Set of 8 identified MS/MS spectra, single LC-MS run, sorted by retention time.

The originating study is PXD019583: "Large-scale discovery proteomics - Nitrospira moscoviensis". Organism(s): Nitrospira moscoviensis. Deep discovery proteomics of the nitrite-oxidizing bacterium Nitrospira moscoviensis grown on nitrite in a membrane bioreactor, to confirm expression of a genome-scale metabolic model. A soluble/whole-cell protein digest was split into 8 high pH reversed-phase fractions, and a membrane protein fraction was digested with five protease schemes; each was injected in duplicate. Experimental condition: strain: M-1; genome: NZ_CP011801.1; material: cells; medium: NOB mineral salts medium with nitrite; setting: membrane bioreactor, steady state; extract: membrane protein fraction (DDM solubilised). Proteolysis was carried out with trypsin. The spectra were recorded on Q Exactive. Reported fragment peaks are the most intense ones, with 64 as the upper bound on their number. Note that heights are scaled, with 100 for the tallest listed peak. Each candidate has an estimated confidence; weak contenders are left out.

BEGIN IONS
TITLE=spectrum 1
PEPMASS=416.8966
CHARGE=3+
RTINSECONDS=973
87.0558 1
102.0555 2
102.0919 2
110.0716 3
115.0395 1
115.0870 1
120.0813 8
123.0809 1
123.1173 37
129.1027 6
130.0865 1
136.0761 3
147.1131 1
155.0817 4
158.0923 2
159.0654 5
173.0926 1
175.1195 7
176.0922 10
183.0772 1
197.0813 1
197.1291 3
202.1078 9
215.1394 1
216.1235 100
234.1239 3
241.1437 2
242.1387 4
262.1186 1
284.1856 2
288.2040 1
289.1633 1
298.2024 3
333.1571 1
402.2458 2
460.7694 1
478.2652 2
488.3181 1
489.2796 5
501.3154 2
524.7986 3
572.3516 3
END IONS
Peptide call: EAAGFRESIIR
Certainty: 0.90
Fragment ions: 102.0555 a1 | 120.0813 F immonium | 158.0923 y1-NH3 | 173.0926 a2 | 175.1195 y1 | 183.0772 b2-H2O | 288.2040 y2 | 460.7694 y7^2+ | 488.3181 y4 | 489.2796 y8^2+ | 524.7986 y9^2+

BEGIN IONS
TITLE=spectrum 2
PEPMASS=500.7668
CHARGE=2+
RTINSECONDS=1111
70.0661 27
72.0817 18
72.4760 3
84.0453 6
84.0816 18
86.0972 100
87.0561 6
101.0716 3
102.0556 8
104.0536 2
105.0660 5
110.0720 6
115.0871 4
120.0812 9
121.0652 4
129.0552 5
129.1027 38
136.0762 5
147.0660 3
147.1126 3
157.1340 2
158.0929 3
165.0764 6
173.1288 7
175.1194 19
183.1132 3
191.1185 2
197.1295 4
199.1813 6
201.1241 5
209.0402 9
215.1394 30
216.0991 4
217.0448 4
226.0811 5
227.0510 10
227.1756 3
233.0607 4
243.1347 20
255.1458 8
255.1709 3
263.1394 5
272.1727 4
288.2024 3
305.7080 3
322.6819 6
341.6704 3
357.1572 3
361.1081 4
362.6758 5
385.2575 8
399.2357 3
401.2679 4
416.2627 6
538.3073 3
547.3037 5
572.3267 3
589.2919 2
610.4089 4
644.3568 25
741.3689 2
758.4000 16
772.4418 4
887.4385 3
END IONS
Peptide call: LENPMQIR
Certainty: 0.99
Fragment ions: 70.0661 P immonium | 84.0453 E-H2O immonium | 86.0972 L/I immonium | 87.0561 N immonium | 101.0716 Q immonium | 102.0556 E immonium | 104.0536 M immonium | 158.0929 y1-NH3 | 175.1194 y1 | 215.1394 a2 | 243.1347 b2 | 288.2024 y2 | 322.6819 y5^2+ | 357.1572 internal PMQ | 399.2357 y3-NH3 | 416.2627 y3 | 547.3037 y4 | 644.3568 y5 | 741.3689 y6-NH3 | 758.4000 y6 | 887.4385 y7

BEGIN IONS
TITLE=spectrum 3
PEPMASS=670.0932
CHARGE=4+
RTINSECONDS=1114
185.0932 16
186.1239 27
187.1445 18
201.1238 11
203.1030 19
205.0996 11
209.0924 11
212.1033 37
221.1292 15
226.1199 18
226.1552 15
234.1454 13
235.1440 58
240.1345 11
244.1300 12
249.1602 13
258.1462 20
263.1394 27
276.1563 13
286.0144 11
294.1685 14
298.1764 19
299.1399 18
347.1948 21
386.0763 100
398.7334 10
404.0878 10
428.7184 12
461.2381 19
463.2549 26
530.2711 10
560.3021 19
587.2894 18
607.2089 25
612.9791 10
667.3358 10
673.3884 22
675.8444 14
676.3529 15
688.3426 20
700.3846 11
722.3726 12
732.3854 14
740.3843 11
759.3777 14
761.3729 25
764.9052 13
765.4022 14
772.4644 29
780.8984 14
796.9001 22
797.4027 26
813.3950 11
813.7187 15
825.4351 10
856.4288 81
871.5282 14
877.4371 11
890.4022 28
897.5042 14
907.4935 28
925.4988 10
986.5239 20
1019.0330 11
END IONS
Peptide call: GKHRPTFTPNVDM(+15.99)GDHVVIVNAEK
Certainty: 0.90
Fragment ions: 186.1239 b2 | 258.1462 y2-H2O | 276.1563 y2 | 347.1948 y3 | 461.2381 y4 | 463.2549 b8^2+ | 560.3021 y5 | 667.3358 b12-NH3^2+ | 673.3884 y6 | 675.8444 b12^2+ | 772.4644 y7 | 871.5282 y8 | 897.5042 a8 | 907.4935 b8-H2O | 925.4988 b8

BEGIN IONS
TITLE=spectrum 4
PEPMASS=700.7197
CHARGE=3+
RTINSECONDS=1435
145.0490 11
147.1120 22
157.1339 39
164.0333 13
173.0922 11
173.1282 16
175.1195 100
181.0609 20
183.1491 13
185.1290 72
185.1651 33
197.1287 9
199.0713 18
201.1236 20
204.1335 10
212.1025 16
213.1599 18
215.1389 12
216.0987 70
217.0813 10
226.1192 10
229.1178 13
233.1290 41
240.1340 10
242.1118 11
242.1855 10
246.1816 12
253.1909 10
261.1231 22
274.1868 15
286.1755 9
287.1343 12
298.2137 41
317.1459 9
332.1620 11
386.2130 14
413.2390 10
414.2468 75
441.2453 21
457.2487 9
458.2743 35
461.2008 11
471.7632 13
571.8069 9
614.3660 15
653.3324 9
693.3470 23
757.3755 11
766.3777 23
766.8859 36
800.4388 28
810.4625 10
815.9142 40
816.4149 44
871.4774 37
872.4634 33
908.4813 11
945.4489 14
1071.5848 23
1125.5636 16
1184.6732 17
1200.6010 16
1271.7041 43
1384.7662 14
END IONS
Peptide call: SQAGSTALISLTVAGAKSAPNR
Certainty: 0.99
Fragment ions: 175.1195 y1 | 199.0713 b2-NH3 | 216.0987 b2 | 286.1755 internal TAL | 287.1343 b3 | 298.2137 internal ALI | 317.1459 internal AGST | 386.2130 y3 | 457.2487 y4 | 800.4388 y8 | 871.4774 y9 | 1071.5848 y11 | 1184.6732 y12 | 1271.7041 y13 | 1384.7662 y14

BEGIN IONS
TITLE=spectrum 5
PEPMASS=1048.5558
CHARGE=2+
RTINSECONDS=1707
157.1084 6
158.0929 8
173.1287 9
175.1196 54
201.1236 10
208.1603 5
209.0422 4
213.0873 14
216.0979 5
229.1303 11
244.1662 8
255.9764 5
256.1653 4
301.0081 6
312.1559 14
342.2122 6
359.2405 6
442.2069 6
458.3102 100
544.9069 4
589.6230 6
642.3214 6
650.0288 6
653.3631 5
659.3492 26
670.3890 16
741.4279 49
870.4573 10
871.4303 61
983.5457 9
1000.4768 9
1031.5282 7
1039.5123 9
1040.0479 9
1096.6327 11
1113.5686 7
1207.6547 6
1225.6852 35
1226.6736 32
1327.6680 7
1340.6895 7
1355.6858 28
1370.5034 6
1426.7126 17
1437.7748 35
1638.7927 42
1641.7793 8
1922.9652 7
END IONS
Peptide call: SLSSQRPDELLEAPDVLAR
Certainty: 0.99
Fragment ions: 157.1084 y1-H2O | 158.0929 y1-NH3 | 173.1287 a2 | 175.1196 y1 | 201.1236 b2 | 213.0873 internal PD | 216.0979 internal SQ | 229.1303 y2-NH3 | 312.1559 internal PDV | 342.2122 y3-NH3 | 359.2405 y3 | 458.3102 y4 | 642.3214 b6-NH3 | 653.3631 y6-NH3 | 659.3492 b6 | 670.3890 y6 | 741.4279 y7 | 871.4303 b8 | 983.5457 y9 | 1000.4768 b9 | 1040.0479 precursor-NH3^2+ | 1096.6327 y10 | 1113.5686 b10 | 1225.6852 y11 | 1355.6858 b12 | 1426.7126 b13 | 1437.7748 y13 | 1638.7927 b15

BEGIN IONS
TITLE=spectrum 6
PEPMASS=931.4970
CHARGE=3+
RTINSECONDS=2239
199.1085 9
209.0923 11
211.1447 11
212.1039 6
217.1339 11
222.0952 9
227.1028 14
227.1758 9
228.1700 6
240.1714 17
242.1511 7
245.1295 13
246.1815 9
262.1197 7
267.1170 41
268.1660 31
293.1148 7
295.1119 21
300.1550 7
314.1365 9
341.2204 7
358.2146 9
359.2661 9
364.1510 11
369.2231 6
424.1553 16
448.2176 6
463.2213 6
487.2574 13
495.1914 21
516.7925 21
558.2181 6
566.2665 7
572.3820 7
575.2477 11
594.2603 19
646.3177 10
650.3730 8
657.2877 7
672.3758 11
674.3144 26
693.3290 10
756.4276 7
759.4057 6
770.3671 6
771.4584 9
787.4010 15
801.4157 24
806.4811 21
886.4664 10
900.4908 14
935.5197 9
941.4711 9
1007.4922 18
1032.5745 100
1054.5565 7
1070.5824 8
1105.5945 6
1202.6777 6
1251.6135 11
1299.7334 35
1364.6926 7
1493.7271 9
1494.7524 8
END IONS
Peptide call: MYEAVVKGEPFLEPGLPESFNVLVK
Certainty: 0.99
Fragment ions: 199.1085 internal EP-CO | 209.0923 internal EP-H2O | 211.1447 internal LP | 217.1339 internal PF-CO | 227.1028 internal EP | 228.1700 y2-H2O | 245.1295 internal PF | 246.1815 y2 | 262.1197 internal FN | 267.1170 a2 | 268.1660 internal PGL | 293.1148 internal YE | 295.1119 b2 | 300.1550 internal EAV | 314.1365 internal PES | 358.2146 internal PFL | 359.2661 y3 | 364.1510 internal YEA | 424.1553 b3 | 448.2176 internal SFNV | 463.2213 internal YEAV | 487.2574 internal EPFL | 495.1914 b4 | 516.7925 y9^2+ | 566.2665 a5 | 572.3820 y5 | 575.2477 internal PESFN | 594.2603 b5 | 650.3730 y12^2+ | 674.3144 internal PESFNV | 693.3290 b6 | 806.4811 y7 | 935.5197 y8 | 1007.4922 b9 | 1032.5745 y9 | 1202.6777 y11 | 1251.6135 b11 | 1299.7334 y12 | 1364.6926 b12 | 1493.7271 b13

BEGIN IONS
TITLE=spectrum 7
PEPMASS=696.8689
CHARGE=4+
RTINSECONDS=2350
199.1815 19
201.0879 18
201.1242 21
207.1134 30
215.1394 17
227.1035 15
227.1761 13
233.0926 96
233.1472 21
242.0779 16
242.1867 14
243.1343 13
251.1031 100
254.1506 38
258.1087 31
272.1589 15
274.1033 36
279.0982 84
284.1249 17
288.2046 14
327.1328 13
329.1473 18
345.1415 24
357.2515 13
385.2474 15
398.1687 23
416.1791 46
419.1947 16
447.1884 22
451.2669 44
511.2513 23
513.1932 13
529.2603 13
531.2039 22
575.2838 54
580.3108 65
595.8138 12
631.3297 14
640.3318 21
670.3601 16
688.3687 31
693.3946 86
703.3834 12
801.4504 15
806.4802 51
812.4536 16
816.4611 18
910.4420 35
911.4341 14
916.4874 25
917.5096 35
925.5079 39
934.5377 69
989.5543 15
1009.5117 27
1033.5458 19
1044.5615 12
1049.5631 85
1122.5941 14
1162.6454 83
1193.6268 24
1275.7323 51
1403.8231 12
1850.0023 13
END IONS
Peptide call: YDSGEAAIKPEGYKLLDQLIEYLR
Certainty: 0.99
Fragment ions: 199.1815 internal LL-CO | 201.0879 internal EA | 215.1394 internal IE-CO | 227.1035 internal PE | 227.1761 internal LL | 242.1867 internal IK | 243.1343 internal IE | 251.1031 a2 | 258.1087 internal GEA | 274.1033 internal SGE | 279.0982 b2 | 284.1249 internal PEG | 288.2046 y2 | 329.1473 internal GEAA | 345.1415 internal SGEA | 447.1884 internal PEGY | 451.2669 y3 | 575.2838 internal PEGYK | 580.3108 y4 | 688.3687 internal PEGYKL | 693.3946 y5 | 806.4802 y6 | 812.4536 y13^2+ | 917.5096 y7-NH3 | 925.5079 y15^2+ | 934.5377 y7 | 989.5543 y16^2+ | 1049.5631 y8 | 1162.6454 y9 | 1275.7323 y10 | 1403.8231 y11 | 1850.0023 y15

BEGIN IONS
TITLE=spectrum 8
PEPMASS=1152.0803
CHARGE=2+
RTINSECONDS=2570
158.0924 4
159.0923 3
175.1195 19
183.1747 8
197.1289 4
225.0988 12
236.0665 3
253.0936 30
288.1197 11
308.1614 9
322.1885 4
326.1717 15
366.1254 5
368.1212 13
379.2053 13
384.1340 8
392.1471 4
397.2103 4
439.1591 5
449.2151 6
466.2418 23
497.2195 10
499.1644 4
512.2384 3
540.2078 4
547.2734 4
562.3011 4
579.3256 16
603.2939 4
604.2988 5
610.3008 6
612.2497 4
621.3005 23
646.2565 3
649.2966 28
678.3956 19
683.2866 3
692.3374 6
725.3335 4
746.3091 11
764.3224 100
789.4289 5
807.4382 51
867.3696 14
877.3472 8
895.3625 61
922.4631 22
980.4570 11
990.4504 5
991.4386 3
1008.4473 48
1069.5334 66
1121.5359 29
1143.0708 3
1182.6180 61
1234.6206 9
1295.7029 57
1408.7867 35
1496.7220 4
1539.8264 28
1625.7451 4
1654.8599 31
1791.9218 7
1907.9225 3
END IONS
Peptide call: (-17.03)-QLTADHDMLLIFDEVISGFR
Certainty: 0.99
Fragment ions: 158.0924 y1-NH3 | 175.1195 y1 | 197.1289 a2 | 225.0988 internal DH-CO | 253.0936 internal DH | 288.1197 internal TAD | 308.1614 b3-H2O | 322.1885 y2 | 326.1717 b3 | 368.1212 internal DHD | 379.2053 y3 | 384.1340 internal HDM | 392.1471 internal FDE | 397.2103 b4 | 439.1591 internal ADHD | 449.2151 y4-NH3 | 466.2418 y4 | 497.2195 internal HDML | 499.1644 internal DHDM | 512.2384 b5 | 562.3011 y5-NH3 | 579.3256 y5 | 621.3005 a6 | 649.2966 b6 | 678.3956 y6 | 746.3091 b7-H2O | 764.3224 b7 | 789.4289 y7-H2O | 807.4382 y7 | 867.3696 a8 | 877.3472 b8-H2O | 895.3625 b8 | 922.4631 y8 | 980.4570 a9 | 1008.4473 b9 | 1069.5334 y9 | 1121.5359 b10 | 1143.0708 precursor-H2O^2+ | 1182.6180 y10 | 1234.6206 b11 | 1295.7029 y11 | 1408.7867 y12 | 1496.7220 b13 | 1539.8264 y13 | 1625.7451 b14 | 1654.8599 y14 | 1791.9218 y15 | 1907.9225 b17-NH3